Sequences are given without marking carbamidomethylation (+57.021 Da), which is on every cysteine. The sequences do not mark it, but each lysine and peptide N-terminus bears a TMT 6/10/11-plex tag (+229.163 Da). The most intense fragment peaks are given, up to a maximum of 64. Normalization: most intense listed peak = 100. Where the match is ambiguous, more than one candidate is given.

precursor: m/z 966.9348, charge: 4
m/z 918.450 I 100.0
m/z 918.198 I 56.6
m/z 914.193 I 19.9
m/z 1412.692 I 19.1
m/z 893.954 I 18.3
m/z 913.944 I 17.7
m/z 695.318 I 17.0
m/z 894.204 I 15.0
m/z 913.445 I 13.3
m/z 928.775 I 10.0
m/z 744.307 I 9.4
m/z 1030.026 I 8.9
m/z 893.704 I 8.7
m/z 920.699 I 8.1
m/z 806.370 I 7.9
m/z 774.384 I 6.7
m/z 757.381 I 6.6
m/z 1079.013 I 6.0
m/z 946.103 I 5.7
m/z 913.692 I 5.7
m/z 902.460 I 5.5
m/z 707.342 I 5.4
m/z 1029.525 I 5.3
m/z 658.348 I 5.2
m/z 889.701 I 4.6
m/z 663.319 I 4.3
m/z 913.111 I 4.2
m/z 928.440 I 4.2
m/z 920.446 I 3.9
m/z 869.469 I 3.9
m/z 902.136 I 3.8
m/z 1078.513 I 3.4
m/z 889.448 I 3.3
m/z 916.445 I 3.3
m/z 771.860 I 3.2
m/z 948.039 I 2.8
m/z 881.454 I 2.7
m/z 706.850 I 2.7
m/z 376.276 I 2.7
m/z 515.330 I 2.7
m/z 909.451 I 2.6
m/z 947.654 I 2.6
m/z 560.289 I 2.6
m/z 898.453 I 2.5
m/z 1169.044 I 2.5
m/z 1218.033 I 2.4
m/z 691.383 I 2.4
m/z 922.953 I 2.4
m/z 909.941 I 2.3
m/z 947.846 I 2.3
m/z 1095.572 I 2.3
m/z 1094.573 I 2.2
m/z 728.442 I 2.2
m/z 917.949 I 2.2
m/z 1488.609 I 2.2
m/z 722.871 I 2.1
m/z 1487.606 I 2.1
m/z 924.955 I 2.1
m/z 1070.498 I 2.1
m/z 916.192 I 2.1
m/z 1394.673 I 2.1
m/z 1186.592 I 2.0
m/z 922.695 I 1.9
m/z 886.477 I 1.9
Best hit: NTDVDKS[Phospho]DES[Phospho]PLS[Phospho]EQNAEIDNHNVLINR
Confidence in the match: 90%
Elemental formula: C145[13C]8H251N42[15N]2O66P3 | Precursor error: +1.1 ppm | Intensity explained: 13% | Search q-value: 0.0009 | From protein: Uncharacterized protein (PF3D7_0606000, C6KSQ8) | Precursor neutral mass: 3863.710 Da | Residues the ladder does not order: N1-D3, V4-D5, K6-D8, P11-I19, D20-H22, N23-V24, L25-R28
Annotated peaks:
ion	m/z
y18-H3PO4^2+ isotope	1030.026
b10-H3PO4^2+	806.370
b5	774.384
y18^2+ isotope	1079.013
b8^2+	707.342
y18-H3PO4^2+	1029.525
b8-H3PO4^2+	658.348
y18^2+	1078.513
b9^2+	771.860
y4	515.330
b3	560.289
y9 isotope	1095.572
y9	1094.573
y6	728.442
b9-H3PO4^2+	722.871

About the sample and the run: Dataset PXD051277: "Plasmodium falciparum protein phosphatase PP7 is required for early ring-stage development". The sample under study is from Plasmodium falciparum 3D7. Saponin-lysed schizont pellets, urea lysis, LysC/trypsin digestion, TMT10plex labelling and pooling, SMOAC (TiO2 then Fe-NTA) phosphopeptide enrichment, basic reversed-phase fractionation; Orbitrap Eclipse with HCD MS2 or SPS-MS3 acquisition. The sample: strain: 3D7 DiCre PP7-HA:loxP; material: schizonts (saponin-lysed parasite pellet); medium: RPMI 1640 with Albumax II in human erythrocytes; extract: SMOAC phosphopeptide enrichment, basic reversed-phase fractionation; tmt channels: vehicle (DMSO) vs rapamycin-induced PP7 disruption, 5 each; fraction: fraction 4. Proteolysis was carried out with trypsin. Which instrument and fragmentation? Orbitrap Eclipse and CID.